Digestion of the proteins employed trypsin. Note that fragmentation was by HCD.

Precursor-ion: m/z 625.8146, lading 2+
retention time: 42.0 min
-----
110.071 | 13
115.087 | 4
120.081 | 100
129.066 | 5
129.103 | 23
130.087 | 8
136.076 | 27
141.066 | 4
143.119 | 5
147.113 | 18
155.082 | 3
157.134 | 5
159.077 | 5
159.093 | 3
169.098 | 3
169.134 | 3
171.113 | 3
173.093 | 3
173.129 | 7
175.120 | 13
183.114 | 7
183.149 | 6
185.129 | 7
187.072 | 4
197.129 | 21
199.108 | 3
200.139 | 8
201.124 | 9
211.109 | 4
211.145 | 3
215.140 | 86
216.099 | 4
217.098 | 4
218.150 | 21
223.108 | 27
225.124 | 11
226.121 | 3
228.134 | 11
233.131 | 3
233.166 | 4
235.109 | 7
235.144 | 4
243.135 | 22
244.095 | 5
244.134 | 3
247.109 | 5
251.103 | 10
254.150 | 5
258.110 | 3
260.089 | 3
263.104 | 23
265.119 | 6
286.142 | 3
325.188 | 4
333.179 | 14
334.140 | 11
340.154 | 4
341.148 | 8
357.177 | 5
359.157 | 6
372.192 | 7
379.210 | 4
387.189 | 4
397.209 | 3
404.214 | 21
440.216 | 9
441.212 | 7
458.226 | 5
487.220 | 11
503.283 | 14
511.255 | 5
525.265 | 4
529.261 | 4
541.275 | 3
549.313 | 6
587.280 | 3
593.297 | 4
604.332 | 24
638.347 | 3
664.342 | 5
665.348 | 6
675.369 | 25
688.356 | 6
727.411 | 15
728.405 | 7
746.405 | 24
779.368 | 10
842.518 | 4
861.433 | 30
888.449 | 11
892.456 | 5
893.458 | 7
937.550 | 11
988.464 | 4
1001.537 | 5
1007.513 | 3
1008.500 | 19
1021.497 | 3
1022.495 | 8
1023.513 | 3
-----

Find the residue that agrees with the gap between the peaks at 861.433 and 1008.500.
Observed 147.067, residue mass 147.068, matched to phenylalanine (F).

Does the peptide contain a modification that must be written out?
No, none to report.

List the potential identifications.
ELFDAATVADAK
Conf.: 99%

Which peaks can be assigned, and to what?
120.081 imm. F, 129.103 y1-18, 130.087 y1-17, 143.119 internal VA-28, 147.113 y1, 155.082 internal AT-18, 159.077 internal DA-28, 171.113 internal VA, 173.093 internal AT, 187.072 internal DA, 200.139 y2-18, 201.124 y2-17, 215.140 a2, 218.150 y2, 225.124 b2-18, 235.109 internal FD-28, 243.135 b2, 258.110 internal DAA, 263.104 internal FD, 286.142 internal VAD, 333.179 y3, 334.140 internal FDA, 359.157 internal DAAT, 372.192 b3-18, 387.189 y4-17, 404.214 y4, 487.220 b4-18, 503.283 y5, 604.332 y6, 675.369 y7, 746.405 y8, 861.433 y9, 1008.500 y10
Probable co-eluting peptide: LNELDDAVGFR, charge 2, m/z 624.82; its peaks: 175.120 y1, 228.134 b2, 357.177 b3, 379.210 y3, 549.313 y5, 664.342 y6, 779.368 y7, 892.456 y8, 1021.497 y9